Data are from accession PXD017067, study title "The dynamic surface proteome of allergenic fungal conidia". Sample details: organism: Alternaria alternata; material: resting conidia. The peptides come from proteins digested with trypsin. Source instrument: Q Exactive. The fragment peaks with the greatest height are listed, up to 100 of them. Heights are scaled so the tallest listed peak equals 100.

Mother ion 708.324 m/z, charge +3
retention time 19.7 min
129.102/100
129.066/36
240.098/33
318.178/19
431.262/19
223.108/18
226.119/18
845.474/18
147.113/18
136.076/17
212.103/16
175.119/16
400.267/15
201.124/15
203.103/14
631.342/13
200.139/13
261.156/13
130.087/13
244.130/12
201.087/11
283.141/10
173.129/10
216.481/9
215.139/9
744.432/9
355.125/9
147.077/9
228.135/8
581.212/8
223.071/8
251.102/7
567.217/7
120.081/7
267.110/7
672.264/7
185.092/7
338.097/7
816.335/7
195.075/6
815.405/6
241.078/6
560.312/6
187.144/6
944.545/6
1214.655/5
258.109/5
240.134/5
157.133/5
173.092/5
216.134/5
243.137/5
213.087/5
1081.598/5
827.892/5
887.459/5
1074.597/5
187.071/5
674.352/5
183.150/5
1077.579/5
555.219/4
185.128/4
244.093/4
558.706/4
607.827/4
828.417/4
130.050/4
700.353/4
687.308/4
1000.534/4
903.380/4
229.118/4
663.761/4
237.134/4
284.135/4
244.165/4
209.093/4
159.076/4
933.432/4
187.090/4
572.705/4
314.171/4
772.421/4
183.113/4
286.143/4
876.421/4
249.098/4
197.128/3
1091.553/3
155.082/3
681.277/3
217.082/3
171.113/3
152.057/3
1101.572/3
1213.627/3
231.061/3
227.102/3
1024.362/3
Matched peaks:
129.102,y1-H2O
130.087,y1-NH3
147.113,y1
216.134,y4^2
240.098,b2-H2O
244.130,y2-NH3
258.109,b2
261.156,y2
314.171,internal LAE
318.178,y3
355.125,b3-H2O
431.262,y4
581.212,b10-H2O^2
631.342,y6
674.352,y12^2
681.277,b12-H2O^2
744.432,y7
845.474,y8
933.432,y17^2
944.545,y9
1024.362,b9-H2O
1081.598,y10
Top hit: EQDDSSNHEHVTLAELGNK
How sure: high
Modified residues: none
Formula: C86H135N27O36
Cleavages seen: 11 of 18
From protein: Phosphoinositide phospholipase C (AA0117_g10765, A0A177DTV1)
Position in protein: 234-252
Residues whose order the peaks leave open: E1-Q2, D3-N7, H8-E9, A14-E15